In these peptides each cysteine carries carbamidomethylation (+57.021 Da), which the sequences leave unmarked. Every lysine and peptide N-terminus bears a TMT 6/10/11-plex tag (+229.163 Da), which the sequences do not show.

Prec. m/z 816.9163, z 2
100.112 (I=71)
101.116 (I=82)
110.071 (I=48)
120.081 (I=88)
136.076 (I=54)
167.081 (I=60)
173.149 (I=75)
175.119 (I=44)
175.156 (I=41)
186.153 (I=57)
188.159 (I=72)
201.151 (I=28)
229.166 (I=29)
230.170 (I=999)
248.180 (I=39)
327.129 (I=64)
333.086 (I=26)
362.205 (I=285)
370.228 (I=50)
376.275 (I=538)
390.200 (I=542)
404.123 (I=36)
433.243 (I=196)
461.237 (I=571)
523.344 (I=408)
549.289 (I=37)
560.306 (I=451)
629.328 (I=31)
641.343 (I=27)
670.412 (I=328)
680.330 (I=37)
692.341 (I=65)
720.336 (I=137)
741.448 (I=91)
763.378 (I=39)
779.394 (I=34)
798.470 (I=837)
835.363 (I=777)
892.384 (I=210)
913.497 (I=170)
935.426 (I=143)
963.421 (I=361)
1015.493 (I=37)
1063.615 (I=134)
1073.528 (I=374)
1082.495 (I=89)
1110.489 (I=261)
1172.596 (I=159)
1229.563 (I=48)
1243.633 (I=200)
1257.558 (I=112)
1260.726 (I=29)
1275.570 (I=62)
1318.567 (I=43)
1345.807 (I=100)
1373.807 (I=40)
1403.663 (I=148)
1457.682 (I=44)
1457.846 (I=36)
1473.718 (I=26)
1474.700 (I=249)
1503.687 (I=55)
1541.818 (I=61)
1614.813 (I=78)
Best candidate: CAVCDGAFFK
ID confidence: 99%
PTMs: only the fixed ones
Molecular formula: C67[13C]8H115N15[15N]2O19S2
Calculated mass: 1631.8206 Da
Share of listed intensity explained: 80%
Bond coverage: 9 of 9
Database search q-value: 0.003
From protein: Thioredoxin reductase (trxB, P66010)
Position in protein: 134-143
Neutral mass: 1631.818 Da
Specificity: one end was not made by the enzyme
Order not shown by the fragments: none
Fragment assignments: 120.081 [imm(F)], 230.170 [whole tag], 333.086 [internal-CDG], 362.205 [a1], 376.275 [y1], 390.200 [b1], 404.123 [internal-CDGA], 433.243 [a2], 461.237 [b2], 523.344 [y2], 560.306 [b3], 670.412 [y3], 692.341 [a4], 720.336 [b4], 741.448 [y4], 798.470 [y5], 835.363 [b5], 892.384 [b6], 913.497 [y6], 935.426 [a7], 963.421 [b7], 1073.528 [y7], 1082.495 [a8], 1110.489 [b8], 1172.596 [y8], 1229.563 [a9], 1243.633 [y9], 1257.558 [b9]

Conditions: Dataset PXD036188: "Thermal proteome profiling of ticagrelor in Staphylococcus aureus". The biological material was derived from Staphylococcus aureus. Conditions of this sample: tmt mix: ticagrelor doses and temperatures (2D thermal proteome profiling). Proteolysis: trypsin. Acquired on Q Exactive.